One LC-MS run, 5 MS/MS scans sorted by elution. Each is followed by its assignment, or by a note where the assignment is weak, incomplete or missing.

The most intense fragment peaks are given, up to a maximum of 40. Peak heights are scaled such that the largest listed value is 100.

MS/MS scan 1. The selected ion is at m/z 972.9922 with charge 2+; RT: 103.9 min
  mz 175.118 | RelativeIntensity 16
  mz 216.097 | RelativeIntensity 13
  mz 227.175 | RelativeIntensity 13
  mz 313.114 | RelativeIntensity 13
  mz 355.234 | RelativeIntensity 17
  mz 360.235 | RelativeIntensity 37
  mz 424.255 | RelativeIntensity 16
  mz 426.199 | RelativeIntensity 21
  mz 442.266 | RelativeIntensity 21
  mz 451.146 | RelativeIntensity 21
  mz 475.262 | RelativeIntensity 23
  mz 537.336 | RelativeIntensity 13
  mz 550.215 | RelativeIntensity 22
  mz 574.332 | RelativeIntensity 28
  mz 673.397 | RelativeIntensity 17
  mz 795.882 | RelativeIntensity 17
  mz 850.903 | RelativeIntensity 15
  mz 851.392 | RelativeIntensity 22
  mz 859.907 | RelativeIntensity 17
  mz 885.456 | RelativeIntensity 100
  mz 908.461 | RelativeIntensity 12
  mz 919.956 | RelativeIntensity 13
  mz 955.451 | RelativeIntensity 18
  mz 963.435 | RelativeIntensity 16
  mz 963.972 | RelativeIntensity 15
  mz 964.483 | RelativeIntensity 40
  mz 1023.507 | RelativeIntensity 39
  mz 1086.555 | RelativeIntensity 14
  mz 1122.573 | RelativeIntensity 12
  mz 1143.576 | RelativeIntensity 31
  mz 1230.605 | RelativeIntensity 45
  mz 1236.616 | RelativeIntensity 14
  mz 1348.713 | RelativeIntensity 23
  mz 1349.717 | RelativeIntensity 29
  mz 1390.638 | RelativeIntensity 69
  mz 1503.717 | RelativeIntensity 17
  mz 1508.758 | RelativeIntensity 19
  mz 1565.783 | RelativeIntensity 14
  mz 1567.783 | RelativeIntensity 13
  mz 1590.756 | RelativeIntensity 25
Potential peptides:
* LLQSLC[+57.0215]SGNSPDVVDRK[+57.0215]	0.60
Annotation:
  mz 175.118 | RelativeIntensity 16 | ann ?
  mz 216.097 | RelativeIntensity 13 | ann internal-QS
  mz 227.175 | RelativeIntensity 13 | ann b2
  mz 313.114 | RelativeIntensity 13 | ann ?
  mz 355.234 | RelativeIntensity 17 | ann b3
  mz 360.235 | RelativeIntensity 37 | ann y2
  mz 424.255 | RelativeIntensity 16 | ann b4-18
  mz 426.199 | RelativeIntensity 21 | ann ?
  mz 442.266 | RelativeIntensity 21 | ann b4
  mz 451.146 | RelativeIntensity 21 | ann ?
  mz 475.262 | RelativeIntensity 23 | ann y3
  mz 537.336 | RelativeIntensity 13 | ann b5-18
  mz 550.215 | RelativeIntensity 22 | ann ?
  mz 574.332 | RelativeIntensity 28 | ann y4
  mz 673.397 | RelativeIntensity 17 | ann y5
  mz 795.882 | RelativeIntensity 17 | ann y14^2
  mz 850.903 | RelativeIntensity 15 | ann y15-18^2
  mz 851.392 | RelativeIntensity 22 | ann y15-17^2
  mz 859.907 | RelativeIntensity 17 | ann y15^2
  mz 885.456 | RelativeIntensity 100 | ann ?
  mz 908.461 | RelativeIntensity 12 | ann ?
  mz 919.956 | RelativeIntensity 13 | ann ?
  mz 955.451 | RelativeIntensity 18 | ann ?
  mz 963.435 | RelativeIntensity 16 | ann ?
  mz 963.972 | RelativeIntensity 15 | ann ?
  mz 964.483 | RelativeIntensity 40 | ann p-17^2
  mz 1023.507 | RelativeIntensity 39 | ann ?
  mz 1086.555 | RelativeIntensity 14 | ann y9
  mz 1122.573 | RelativeIntensity 12 | ann ?
  mz 1143.576 | RelativeIntensity 31 | ann y10
  mz 1230.605 | RelativeIntensity 45 | ann y11
  mz 1236.616 | RelativeIntensity 14 | ann ?
  mz 1348.713 | RelativeIntensity 23 | ann ?
  mz 1349.717 | RelativeIntensity 29 | ann ?
  mz 1390.638 | RelativeIntensity 69 | ann y12
  mz 1503.717 | RelativeIntensity 17 | ann y13
  mz 1508.758 | RelativeIntensity 19 | ann ?
  mz 1565.783 | RelativeIntensity 14 | ann ?
  mz 1567.783 | RelativeIntensity 13 | ann ?
  mz 1590.756 | RelativeIntensity 25 | ann y14

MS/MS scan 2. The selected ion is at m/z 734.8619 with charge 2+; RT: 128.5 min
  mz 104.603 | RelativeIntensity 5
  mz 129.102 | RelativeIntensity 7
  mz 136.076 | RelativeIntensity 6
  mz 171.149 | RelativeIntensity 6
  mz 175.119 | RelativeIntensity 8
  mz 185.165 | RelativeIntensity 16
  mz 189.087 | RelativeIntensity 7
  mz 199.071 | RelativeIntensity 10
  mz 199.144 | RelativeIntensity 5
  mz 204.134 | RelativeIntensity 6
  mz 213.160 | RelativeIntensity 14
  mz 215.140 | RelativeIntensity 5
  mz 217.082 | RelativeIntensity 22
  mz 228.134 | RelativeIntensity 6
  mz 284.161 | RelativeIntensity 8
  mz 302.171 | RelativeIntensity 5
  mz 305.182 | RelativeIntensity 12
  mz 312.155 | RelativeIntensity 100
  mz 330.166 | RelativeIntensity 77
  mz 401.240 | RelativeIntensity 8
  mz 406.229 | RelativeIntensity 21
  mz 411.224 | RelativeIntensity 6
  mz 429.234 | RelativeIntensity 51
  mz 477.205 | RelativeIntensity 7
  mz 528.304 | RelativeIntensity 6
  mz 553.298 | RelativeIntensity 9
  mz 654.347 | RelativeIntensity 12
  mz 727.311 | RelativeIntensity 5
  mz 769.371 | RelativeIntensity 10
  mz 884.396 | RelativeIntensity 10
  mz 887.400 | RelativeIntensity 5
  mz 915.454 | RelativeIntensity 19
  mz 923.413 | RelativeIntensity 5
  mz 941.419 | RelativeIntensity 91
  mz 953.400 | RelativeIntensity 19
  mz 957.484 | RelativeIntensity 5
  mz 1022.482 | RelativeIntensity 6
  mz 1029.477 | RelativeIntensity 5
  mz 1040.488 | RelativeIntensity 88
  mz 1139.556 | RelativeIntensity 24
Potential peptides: not identified

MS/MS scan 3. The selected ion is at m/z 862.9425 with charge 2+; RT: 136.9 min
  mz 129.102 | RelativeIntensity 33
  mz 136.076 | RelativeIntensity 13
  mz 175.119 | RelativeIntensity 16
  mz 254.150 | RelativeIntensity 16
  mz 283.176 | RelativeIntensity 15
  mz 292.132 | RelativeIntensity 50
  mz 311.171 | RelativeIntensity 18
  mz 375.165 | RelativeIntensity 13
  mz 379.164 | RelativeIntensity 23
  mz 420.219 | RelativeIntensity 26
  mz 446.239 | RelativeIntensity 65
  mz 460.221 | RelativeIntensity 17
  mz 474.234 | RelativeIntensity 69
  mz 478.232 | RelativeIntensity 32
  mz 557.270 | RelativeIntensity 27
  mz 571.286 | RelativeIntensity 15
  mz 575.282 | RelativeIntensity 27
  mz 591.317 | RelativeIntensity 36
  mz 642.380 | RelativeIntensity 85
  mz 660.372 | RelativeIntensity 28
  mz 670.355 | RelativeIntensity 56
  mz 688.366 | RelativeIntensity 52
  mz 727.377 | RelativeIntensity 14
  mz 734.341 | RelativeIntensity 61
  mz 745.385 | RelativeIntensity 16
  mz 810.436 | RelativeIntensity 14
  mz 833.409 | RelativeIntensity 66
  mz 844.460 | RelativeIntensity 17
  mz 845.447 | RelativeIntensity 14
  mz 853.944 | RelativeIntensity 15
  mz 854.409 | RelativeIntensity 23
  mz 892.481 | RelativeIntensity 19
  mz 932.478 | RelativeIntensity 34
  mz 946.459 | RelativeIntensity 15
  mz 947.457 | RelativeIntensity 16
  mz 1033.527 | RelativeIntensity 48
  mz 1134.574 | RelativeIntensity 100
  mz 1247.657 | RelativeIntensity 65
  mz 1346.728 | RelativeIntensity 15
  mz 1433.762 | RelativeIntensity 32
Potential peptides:
* M[+31.9898]KSVITTVVGAADSASR	0.90
Annotation:
  mz 129.102 | RelativeIntensity 33 | ann ?
  mz 136.076 | RelativeIntensity 13 | ann ?
  mz 175.119 | RelativeIntensity 16 | ann y1
  mz 254.150 | RelativeIntensity 16 | ann ?
  mz 283.176 | RelativeIntensity 15 | ann ?
  mz 292.132 | RelativeIntensity 50 | ann b2
  mz 311.171 | RelativeIntensity 18 | ann ?
  mz 375.165 | RelativeIntensity 13 | ann ?
  mz 379.164 | RelativeIntensity 23 | ann b3
  mz 420.219 | RelativeIntensity 26 | ann y4
  mz 446.239 | RelativeIntensity 65 | ann ?
  mz 460.221 | RelativeIntensity 17 | ann b4-18
  mz 474.234 | RelativeIntensity 69 | ann ?
  mz 478.232 | RelativeIntensity 32 | ann b4
  mz 557.270 | RelativeIntensity 27 | ann ?
  mz 571.286 | RelativeIntensity 15 | ann ?
  mz 575.282 | RelativeIntensity 27 | ann ?
  mz 591.317 | RelativeIntensity 36 | ann b5
  mz 642.380 | RelativeIntensity 85 | ann ?
  mz 660.372 | RelativeIntensity 28 | ann ?
  mz 670.355 | RelativeIntensity 56 | ann ?
  mz 688.366 | RelativeIntensity 52 | ann ?
  mz 727.377 | RelativeIntensity 14 | ann ?
  mz 734.341 | RelativeIntensity 61 | ann y8
  mz 745.385 | RelativeIntensity 16 | ann ?
  mz 810.436 | RelativeIntensity 14 | ann ?
  mz 833.409 | RelativeIntensity 66 | ann y9
  mz 844.460 | RelativeIntensity 17 | ann ?
  mz 845.447 | RelativeIntensity 14 | ann ?
  mz 853.944 | RelativeIntensity 15 | ann p-18^2
  mz 854.409 | RelativeIntensity 23 | ann ?
  mz 892.481 | RelativeIntensity 19 | ann b8
  mz 932.478 | RelativeIntensity 34 | ann y10
  mz 946.459 | RelativeIntensity 15 | ann ?
  mz 947.457 | RelativeIntensity 16 | ann ?
  mz 1033.527 | RelativeIntensity 48 | ann y11
  mz 1134.574 | RelativeIntensity 100 | ann y12
  mz 1247.657 | RelativeIntensity 65 | ann y13
  mz 1346.728 | RelativeIntensity 15 | ann y14
  mz 1433.762 | RelativeIntensity 32 | ann y15

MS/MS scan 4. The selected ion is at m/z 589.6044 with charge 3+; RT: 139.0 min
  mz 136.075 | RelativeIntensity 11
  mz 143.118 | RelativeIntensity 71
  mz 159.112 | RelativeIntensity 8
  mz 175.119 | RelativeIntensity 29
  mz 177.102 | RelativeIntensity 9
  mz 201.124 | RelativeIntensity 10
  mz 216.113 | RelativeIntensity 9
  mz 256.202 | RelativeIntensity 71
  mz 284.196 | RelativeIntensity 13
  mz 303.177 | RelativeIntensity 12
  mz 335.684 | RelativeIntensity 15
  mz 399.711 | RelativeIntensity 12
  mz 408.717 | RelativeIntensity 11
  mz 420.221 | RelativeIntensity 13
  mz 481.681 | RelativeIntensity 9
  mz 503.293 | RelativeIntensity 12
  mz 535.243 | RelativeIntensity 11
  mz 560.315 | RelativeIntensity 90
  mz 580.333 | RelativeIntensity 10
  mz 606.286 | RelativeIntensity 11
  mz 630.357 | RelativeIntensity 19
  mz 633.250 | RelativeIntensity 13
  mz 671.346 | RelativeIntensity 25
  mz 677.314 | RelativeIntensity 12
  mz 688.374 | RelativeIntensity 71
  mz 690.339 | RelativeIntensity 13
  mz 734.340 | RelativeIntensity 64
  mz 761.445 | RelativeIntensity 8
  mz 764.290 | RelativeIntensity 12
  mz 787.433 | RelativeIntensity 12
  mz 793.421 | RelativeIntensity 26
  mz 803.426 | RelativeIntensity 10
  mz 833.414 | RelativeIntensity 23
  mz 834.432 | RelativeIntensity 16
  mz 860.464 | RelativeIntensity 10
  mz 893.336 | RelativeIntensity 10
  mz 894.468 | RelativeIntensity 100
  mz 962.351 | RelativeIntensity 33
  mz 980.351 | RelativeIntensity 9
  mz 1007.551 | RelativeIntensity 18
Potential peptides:
* FPS[+27.9949]ASDMESVQGSIQR	0.35
* FPSAS[+27.9949]DMESVQGSIQR	0.35
* [+27.9949]-FPSASDMESVQGSIQR	0.10
The fragments leave the site open.
Annotation (top candidate):
  mz 136.075 | RelativeIntensity 11 | ann ?
  mz 143.118 | RelativeIntensity 71 | ann ?
  mz 159.112 | RelativeIntensity 8 | ann ?
  mz 175.119 | RelativeIntensity 29 | ann y1
  mz 177.102 | RelativeIntensity 9 | ann ?
  mz 201.124 | RelativeIntensity 10 | ann ?
  mz 216.113 | RelativeIntensity 9 | ann ?
  mz 256.202 | RelativeIntensity 71 | ann ?
  mz 284.196 | RelativeIntensity 13 | ann ?
  mz 303.177 | RelativeIntensity 12 | ann y2
  mz 335.684 | RelativeIntensity 15 | ann y6-18^2
  mz 399.711 | RelativeIntensity 12 | ann ?
  mz 408.717 | RelativeIntensity 11 | ann ?
  mz 420.221 | RelativeIntensity 13 | ann ?
  mz 481.681 | RelativeIntensity 9 | ann ?
  mz 503.293 | RelativeIntensity 12 | ann y4
  mz 535.243 | RelativeIntensity 11 | ann ?
  mz 560.315 | RelativeIntensity 90 | ann y5
  mz 580.333 | RelativeIntensity 10 | ann ?
  mz 606.286 | RelativeIntensity 11 | ann ?
  mz 630.357 | RelativeIntensity 19 | ann ?
  mz 633.250 | RelativeIntensity 13 | ann b6
  mz 671.346 | RelativeIntensity 25 | ann y6-17
  mz 677.314 | RelativeIntensity 12 | ann ?
  mz 688.374 | RelativeIntensity 71 | ann y6
  mz 690.339 | RelativeIntensity 13 | ann ?
  mz 734.340 | RelativeIntensity 64 | ann ?
  mz 761.445 | RelativeIntensity 8 | ann ?
  mz 764.290 | RelativeIntensity 12 | ann b7
  mz 787.433 | RelativeIntensity 12 | ann y7
  mz 793.421 | RelativeIntensity 26 | ann ?
  mz 803.426 | RelativeIntensity 10 | ann ?
  mz 833.414 | RelativeIntensity 23 | ann ?
  mz 834.432 | RelativeIntensity 16 | ann ?
  mz 860.464 | RelativeIntensity 10 | ann ?
  mz 893.336 | RelativeIntensity 10 | ann b8
  mz 894.468 | RelativeIntensity 100 | ann ?
  mz 962.351 | RelativeIntensity 33 | ann b9-18
  mz 980.351 | RelativeIntensity 9 | ann ?
  mz 1007.551 | RelativeIntensity 18 | ann ?

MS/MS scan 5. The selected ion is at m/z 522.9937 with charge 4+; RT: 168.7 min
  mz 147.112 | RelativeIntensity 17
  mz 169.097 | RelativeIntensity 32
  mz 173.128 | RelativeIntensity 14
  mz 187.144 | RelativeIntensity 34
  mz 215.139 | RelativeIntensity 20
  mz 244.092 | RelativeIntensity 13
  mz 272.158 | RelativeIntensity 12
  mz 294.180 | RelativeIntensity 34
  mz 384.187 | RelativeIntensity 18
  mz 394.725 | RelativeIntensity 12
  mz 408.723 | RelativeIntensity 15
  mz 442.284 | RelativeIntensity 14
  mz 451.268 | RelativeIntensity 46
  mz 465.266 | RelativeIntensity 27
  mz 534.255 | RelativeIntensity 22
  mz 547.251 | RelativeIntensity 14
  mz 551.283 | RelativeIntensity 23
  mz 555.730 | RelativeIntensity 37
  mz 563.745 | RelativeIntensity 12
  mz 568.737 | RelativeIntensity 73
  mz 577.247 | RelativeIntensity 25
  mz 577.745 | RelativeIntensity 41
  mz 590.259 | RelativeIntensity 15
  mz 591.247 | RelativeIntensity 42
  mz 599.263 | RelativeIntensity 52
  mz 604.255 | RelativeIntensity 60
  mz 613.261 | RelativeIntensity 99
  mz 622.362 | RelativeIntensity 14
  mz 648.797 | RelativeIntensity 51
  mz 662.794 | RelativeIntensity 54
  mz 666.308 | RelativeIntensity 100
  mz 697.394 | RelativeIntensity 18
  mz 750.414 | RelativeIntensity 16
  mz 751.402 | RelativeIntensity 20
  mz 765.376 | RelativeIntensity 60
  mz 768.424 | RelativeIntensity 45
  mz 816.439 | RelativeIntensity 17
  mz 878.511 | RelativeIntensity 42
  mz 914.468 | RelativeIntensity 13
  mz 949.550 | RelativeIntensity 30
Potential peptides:
* VGQQAPDFTATAVVDQEFK with a calcium ion in place of two protons (+37.947 Da) (unlocalised)	0.40
Annotation:
  mz 147.112 | RelativeIntensity 17 | ann y1
  mz 169.097 | RelativeIntensity 32 | ann ?
  mz 173.128 | RelativeIntensity 14 | ann ?
  mz 187.144 | RelativeIntensity 34 | ann ?
  mz 215.139 | RelativeIntensity 20 | ann ?
  mz 244.092 | RelativeIntensity 13 | ann ?
  mz 272.158 | RelativeIntensity 12 | ann ?
  mz 294.180 | RelativeIntensity 34 | ann y2
  mz 384.187 | RelativeIntensity 18 | ann ?
  mz 394.725 | RelativeIntensity 12 | ann ?
  mz 408.723 | RelativeIntensity 15 | ann ?
  mz 442.284 | RelativeIntensity 14 | ann ?
  mz 451.268 | RelativeIntensity 46 | ann ?
  mz 465.266 | RelativeIntensity 27 | ann ?
  mz 534.255 | RelativeIntensity 22 | ann y4-17
  mz 547.251 | RelativeIntensity 14 | ann ?
  mz 551.283 | RelativeIntensity 23 | ann y4
  mz 555.730 | RelativeIntensity 37 | ann ?
  mz 563.745 | RelativeIntensity 12 | ann ?
  mz 568.737 | RelativeIntensity 73 | ann ?
  mz 577.247 | RelativeIntensity 25 | ann ?
  mz 577.745 | RelativeIntensity 41 | ann ?
  mz 590.259 | RelativeIntensity 15 | ann ?
  mz 591.247 | RelativeIntensity 42 | ann ?
  mz 599.263 | RelativeIntensity 52 | ann ?
  mz 604.255 | RelativeIntensity 60 | ann ?
  mz 613.261 | RelativeIntensity 99 | ann ?
  mz 622.362 | RelativeIntensity 14 | ann ?
  mz 648.797 | RelativeIntensity 51 | ann ?
  mz 662.794 | RelativeIntensity 54 | ann ?
  mz 666.308 | RelativeIntensity 100 | ann y5
  mz 697.394 | RelativeIntensity 18 | ann ?
  mz 750.414 | RelativeIntensity 16 | ann ?
  mz 751.402 | RelativeIntensity 20 | ann ?
  mz 765.376 | RelativeIntensity 60 | ann y6
  mz 768.424 | RelativeIntensity 45 | ann ?
  mz 816.439 | RelativeIntensity 17 | ann ?
  mz 878.511 | RelativeIntensity 42 | ann ?
  mz 914.468 | RelativeIntensity 13 | ann ?
  mz 949.550 | RelativeIntensity 30 | ann ?

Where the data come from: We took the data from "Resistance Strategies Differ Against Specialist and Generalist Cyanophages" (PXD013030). The sample: organism: Synechococcus; treatment: cyanophage infection. Protein cleavage by trypsin. The measurements used Q Exactive as the mass spectrometer and HCD for fragmentation.